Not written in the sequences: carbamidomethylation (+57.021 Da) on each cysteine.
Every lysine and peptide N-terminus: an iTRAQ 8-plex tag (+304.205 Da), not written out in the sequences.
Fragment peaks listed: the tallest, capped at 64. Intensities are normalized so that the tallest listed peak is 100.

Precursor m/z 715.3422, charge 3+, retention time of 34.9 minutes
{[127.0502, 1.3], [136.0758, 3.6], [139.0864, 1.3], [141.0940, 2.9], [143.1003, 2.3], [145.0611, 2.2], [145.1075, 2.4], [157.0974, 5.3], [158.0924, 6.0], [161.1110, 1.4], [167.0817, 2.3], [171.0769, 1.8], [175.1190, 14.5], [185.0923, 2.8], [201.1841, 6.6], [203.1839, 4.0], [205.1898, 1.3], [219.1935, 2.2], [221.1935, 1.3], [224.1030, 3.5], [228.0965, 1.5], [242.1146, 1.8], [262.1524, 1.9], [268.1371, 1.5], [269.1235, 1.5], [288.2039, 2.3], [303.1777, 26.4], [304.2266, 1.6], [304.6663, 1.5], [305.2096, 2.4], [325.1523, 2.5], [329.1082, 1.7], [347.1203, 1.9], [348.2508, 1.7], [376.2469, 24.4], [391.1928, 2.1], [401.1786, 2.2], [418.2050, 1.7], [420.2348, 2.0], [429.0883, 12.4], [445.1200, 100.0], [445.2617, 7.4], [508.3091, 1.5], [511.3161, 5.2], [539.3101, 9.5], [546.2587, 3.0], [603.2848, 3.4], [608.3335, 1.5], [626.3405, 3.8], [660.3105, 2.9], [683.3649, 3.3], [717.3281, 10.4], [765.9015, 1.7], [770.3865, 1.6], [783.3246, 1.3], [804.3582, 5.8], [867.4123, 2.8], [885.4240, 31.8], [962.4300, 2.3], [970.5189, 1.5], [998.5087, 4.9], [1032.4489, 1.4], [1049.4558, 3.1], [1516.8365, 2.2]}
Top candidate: AYSGSDLPSGTSGGGGADGAR - 99%
Marked peaks: 127.0502 is int(SG-H2O), 136.0758 is immonium Y, 145.0611 is int(SG), 157.0974 is int(PS-CO), 158.0924 is y1-NH3, 167.0817 is int(PS-H2O), 175.1190 is y1, 185.0923 is int(PS), 224.1030 is int(PSG-H2O), 242.1146 is int(PSG), 303.1777 is y3, 305.2096 is whole tag, 347.1203 is int(SGSD), 348.2508 is a1, 376.2469 is b1, 401.1786 is y4-NH3, 418.2050 is y4, 511.3161 is a2, 539.3101 is b2, 546.2587 is y6, 603.2848 is y7, 608.3335 is b3-H2O, 626.3405 is b3, 660.3105 is y8, 683.3649 is b4, 717.3281 is y9, 770.3865 is b5, 804.3582 is y10, 867.4123 is b6-H2O, 885.4240 is b6, 962.4300 is y12, 970.5189 is a7, 998.5087 is b7, 1032.4489 is y13-NH3, 1049.4558 is y13

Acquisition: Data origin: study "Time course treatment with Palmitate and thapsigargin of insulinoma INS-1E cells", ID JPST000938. Sample origin: Rattus rattus. Experimental condition: material: INS-1E insulinoma cells; strain: INS-1E. The protease here was trypsin. Setup: LTQ Orbitrap Velos, HCD.